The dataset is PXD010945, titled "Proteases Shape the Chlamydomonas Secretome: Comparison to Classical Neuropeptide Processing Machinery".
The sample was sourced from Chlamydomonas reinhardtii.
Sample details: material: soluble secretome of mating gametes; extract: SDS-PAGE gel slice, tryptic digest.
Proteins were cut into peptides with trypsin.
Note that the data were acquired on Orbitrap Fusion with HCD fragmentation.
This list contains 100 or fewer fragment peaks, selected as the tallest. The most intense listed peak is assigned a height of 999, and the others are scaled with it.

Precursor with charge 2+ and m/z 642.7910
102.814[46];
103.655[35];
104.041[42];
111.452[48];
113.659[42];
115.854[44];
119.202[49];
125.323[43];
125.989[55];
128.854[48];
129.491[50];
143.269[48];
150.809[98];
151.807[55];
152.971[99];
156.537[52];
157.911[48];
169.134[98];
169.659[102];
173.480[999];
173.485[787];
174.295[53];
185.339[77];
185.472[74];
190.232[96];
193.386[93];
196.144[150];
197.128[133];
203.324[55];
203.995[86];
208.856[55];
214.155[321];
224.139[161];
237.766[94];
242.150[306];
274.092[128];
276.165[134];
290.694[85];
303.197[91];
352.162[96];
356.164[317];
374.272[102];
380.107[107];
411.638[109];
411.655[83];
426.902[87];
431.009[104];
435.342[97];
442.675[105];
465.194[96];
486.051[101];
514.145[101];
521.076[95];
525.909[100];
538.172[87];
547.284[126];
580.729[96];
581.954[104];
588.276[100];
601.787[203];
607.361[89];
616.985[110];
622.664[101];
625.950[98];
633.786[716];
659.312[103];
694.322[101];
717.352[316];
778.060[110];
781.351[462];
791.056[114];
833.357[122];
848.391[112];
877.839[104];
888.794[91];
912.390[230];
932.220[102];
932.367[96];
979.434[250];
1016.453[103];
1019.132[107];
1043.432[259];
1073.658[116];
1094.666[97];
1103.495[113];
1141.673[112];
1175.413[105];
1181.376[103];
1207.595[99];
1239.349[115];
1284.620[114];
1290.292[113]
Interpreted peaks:
y2 +TR 276.165
y5 +AEA 547.284
y6 +M[Oxidation] 694.322
y7 +S 781.351
y8 +M 912.390
y9 +M 1043.432
b2 +QL 242.150
y7-CH4SO 717.352
y8-CH4SO 848.391
y9-CH4SO 979.434
b2-H2O 224.139
b3-NH3 356.164
a2 214.155
precursor-H2O²⁺ 633.786
Proposed sequence: QLMMSM[Oxidation]AEATR
Estimated confidence: 99%
Other contenders: nothing close
Formula: C50H89N15O18S3
Error: +0.2 ppm
Explained intensity: 31%
Cleavages seen: 6 of 10
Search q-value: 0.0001
Neutral mass: 1283.567 Da
Order not shown by the fragments: Q1-L2, A7-A9, T10-R11